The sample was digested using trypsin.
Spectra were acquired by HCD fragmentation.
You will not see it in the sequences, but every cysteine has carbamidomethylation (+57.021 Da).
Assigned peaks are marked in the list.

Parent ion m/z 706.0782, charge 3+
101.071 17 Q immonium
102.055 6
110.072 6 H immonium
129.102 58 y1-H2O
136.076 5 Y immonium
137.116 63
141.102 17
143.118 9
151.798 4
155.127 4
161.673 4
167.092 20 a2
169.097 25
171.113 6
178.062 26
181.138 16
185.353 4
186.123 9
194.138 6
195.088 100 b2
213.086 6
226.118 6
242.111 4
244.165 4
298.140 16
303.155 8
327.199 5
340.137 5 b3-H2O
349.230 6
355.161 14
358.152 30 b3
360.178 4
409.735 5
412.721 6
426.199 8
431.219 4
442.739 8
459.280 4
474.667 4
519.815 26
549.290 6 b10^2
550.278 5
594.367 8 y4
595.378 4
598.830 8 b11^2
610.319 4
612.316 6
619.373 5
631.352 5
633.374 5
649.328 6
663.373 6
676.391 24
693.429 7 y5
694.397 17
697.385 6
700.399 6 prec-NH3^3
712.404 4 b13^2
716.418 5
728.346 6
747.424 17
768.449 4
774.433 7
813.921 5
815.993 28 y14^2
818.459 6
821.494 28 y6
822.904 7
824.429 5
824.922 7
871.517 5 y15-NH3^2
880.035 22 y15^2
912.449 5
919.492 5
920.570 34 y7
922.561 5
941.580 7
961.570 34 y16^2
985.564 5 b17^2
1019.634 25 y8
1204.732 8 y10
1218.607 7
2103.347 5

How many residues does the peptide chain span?
Peptide length = 18 residues.

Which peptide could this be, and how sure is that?
GHYKGQQIGKVVQVYRKK
Chance of being right: 0.99